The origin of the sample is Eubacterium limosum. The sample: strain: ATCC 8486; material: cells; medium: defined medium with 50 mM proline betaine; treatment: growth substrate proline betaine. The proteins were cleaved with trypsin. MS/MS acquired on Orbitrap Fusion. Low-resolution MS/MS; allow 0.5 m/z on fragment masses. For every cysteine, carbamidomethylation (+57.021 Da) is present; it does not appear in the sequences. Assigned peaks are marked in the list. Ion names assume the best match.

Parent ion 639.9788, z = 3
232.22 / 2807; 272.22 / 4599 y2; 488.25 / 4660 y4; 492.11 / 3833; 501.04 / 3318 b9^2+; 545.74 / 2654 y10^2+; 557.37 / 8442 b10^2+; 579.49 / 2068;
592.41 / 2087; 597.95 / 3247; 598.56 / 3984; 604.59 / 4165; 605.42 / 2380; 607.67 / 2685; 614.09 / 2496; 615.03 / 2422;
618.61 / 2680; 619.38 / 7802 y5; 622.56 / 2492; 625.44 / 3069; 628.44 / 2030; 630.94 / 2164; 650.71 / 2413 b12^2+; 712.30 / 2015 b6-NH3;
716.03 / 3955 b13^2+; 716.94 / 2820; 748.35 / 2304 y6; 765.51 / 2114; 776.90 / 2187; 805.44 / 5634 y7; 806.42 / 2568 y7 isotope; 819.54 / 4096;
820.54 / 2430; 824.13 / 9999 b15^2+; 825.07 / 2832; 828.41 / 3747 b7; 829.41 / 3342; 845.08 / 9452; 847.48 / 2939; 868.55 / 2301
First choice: VQMPCLVTALGEMN[+0.9840]TPR
Confidence in the match: very likely, 85%
Chemical formula: C80H136N22O26S3; Explained intensity: 45%; Bonds covered: 7 of 16; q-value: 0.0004; Residues whose order the peaks leave open: V1-V7, T8-A9, N14-T15, P16-R17